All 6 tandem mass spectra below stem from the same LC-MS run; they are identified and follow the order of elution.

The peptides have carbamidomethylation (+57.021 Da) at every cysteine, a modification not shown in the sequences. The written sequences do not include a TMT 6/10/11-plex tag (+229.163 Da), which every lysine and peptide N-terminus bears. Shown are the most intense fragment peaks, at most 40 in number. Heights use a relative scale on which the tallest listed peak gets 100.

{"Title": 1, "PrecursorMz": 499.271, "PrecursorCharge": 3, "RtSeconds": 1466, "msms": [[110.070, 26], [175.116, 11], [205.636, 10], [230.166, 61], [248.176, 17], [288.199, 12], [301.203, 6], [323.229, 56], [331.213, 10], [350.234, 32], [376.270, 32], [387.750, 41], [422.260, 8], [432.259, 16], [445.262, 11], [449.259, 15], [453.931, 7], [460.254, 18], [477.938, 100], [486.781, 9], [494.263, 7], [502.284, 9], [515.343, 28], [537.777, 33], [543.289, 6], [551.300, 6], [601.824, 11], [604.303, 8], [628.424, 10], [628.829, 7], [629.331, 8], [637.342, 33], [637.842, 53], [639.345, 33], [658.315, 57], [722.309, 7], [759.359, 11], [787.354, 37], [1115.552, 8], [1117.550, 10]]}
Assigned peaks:
y1 376.270
y3(2+) 323.229
y4(2+) 387.750
y5(2+) 445.262
b1 331.213
b2 460.254
b4 722.309
y2-NH3 515.343
y3-NH3 628.424
b3-CH4SO 543.289
b4-CH4SO 658.315
b5-CH4SO 787.354
a2 432.259
prec-CH4SO(3+) 477.938
intact tag 230.166
Potential peptides: {"TEM[Oxidation]DEIRK": 0.99}
Modifications: oxidation on M3 | Backbone bonds with an ion: 6 of 7

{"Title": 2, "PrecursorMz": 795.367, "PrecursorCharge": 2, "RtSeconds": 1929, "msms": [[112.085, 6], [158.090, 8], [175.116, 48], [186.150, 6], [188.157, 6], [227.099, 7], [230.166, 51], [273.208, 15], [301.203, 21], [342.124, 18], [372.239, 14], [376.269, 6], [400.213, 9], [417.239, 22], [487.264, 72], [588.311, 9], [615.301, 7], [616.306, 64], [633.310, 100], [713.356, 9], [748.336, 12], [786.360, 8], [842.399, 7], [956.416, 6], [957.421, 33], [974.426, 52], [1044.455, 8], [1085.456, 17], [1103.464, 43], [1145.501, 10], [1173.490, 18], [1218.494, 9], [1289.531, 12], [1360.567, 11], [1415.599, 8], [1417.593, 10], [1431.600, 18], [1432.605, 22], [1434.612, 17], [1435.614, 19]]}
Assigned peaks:
y1 175.116
y3 417.239
y5 633.310
y6 748.336
y8 974.426
y9 1103.464
y10 1218.494
y11 1289.531
b1 301.203
b2 372.239
b3 487.264
b4 616.306
b5 713.356
b6 842.399
b7 957.421
b8 1044.455
b9 1173.490
y1-NH3 158.090
y3-NH3 400.213
y5-H2O 615.301
y8-H2O 956.416
y9-H2O 1085.456
a1 273.208
a4 588.311
a9 1145.501
prec-H2O(2+) 786.360
internal EP 227.099
internal DEP 342.124
immonium R-NH3 112.085
intact tag 230.166
Potential peptides: {"AADEPEDSELER": 0.99}
Modifications: only the fixed ones | Backbone bonds with an ion: 10 of 11

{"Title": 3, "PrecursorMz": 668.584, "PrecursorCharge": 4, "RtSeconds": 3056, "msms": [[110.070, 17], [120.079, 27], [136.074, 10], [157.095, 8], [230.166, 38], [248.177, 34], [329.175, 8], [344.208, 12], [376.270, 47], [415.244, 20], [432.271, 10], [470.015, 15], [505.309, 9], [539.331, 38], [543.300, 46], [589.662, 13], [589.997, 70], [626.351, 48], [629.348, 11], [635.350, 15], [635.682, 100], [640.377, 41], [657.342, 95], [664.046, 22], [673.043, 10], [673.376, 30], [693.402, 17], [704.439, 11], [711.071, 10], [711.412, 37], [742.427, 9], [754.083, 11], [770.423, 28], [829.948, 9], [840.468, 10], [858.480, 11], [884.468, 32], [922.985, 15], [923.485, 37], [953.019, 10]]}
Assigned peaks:
y1 376.270
y2 539.331
y3 640.377
y4 711.412
y5 858.480
b1 344.208
b2 415.244
b3 543.300
b4 657.342
b5 770.423
b6 884.468
y4-H2O 693.402
y5-H2O 840.468
a4 629.348
a5 742.427
immonium F 120.079
immonium Y 136.074
intact tag 230.166
Potential peptides: {"NAQNINPSSSQNSQNFATYK": 0.99}
Modifications: only the fixed ones | Backbone bonds with an ion: 11 of 19

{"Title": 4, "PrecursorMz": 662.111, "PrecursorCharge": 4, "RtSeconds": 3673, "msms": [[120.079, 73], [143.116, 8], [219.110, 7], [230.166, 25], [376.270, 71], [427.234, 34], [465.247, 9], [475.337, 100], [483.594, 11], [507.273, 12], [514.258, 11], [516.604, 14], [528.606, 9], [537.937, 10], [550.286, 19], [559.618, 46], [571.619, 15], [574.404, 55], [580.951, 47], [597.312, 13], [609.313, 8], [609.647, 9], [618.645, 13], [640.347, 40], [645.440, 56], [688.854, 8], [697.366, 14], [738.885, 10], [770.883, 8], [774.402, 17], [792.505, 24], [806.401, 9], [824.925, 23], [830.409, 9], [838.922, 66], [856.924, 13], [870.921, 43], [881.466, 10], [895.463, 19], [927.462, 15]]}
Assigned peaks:
y1 376.270
y2 475.337
y3 574.404
y4 645.440
y5 792.505
b6(2+) 640.347
b6(3+) 427.234
b7(2+) 697.366
b7(3+) 465.247
b8(2+) 770.883
b8(3+) 514.258
b9(2+) 806.401
b9(3+) 537.937
b10(2+) 870.921
b10(3+) 580.951
b11(2+) 927.462
b11(3+) 618.645
b7-NH3(2+) 688.854
internal FA 219.110
immonium F 120.079
intact tag 230.166
Potential peptides: {"EREKYDNM[Oxidation]AELFAVVK": 0.99}
Modifications: oxidation on M8 | Backbone bonds with an ion: 10 of 15

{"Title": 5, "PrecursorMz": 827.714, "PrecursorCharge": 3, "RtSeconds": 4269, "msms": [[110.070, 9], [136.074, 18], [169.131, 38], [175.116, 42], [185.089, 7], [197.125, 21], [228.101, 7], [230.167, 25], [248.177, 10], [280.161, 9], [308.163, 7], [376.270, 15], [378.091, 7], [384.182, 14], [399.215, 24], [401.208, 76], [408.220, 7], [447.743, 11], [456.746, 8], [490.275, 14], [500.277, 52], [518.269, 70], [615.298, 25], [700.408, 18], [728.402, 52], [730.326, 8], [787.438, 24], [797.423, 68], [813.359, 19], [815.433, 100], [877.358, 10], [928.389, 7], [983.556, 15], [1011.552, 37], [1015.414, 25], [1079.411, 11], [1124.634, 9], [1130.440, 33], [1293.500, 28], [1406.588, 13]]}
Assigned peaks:
y1 175.116
y3 401.208
y4 500.277
y5 615.298
y6 730.326
y7 877.358
y9 1079.411
b4 518.269
b6 728.402
b7 815.433
b9 1011.552
b10 1124.634
y3-NH3 384.182
y7-CH4SO 813.359
y8-CH4SO 928.389
y9-CH4SO 1015.414
y10-CH4SO 1130.440
y11-CH4SO 1293.500
y12-CH4SO 1406.588
b7-H2O 797.423
a4 490.275
a6 700.408
a7 787.438
a9 983.556
internal PV-CO 169.131
internal SP 185.089
internal PV 197.125
internal DM[Oxidation]D 378.091
immonium Y 136.074
intact tag 230.167
Potential peptides: {"SGGSPLSPVIYDSDM[Oxidation]DDVPER": 0.99}
Modifications: oxidation on M15 | Backbone bonds with an ion: 12 of 20

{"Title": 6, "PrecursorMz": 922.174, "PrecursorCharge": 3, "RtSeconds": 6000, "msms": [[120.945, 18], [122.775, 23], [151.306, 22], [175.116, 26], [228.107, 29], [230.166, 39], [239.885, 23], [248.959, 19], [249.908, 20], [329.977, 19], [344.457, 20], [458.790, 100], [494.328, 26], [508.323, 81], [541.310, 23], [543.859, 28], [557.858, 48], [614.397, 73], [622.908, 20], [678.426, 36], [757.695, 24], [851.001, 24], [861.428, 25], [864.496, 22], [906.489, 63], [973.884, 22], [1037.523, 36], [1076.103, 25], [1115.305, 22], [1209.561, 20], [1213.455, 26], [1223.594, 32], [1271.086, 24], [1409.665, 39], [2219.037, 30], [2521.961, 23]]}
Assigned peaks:
y1 175.116
y8 906.489
y9 1037.523
y11 1223.594
y12 1409.665
b4(2+) 458.790
b5(2+) 508.323
b6(2+) 557.858
b7(2+) 614.397
b8(2+) 678.426
b11(2+) 864.496
intact tag 230.166
Potential peptides: {"ITKDVVLQWGEMPTSVAYIR": 0.90}
Modifications: only the fixed ones | Backbone bonds with an ion: 9 of 19

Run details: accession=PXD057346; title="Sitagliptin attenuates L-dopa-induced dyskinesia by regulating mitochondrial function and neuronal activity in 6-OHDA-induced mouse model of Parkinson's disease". Sample species: Mus musculus. Sample details: run type: fraction series; material: striatum; mixed conditions: vehicle + L-dopa and sitagliptin + L-dopa; fraction: fraction 01. Proteins were cut into peptides with trypsin. For these measurements the instrument was Orbitrap Exploris 240 and fragmentation was done by HCD.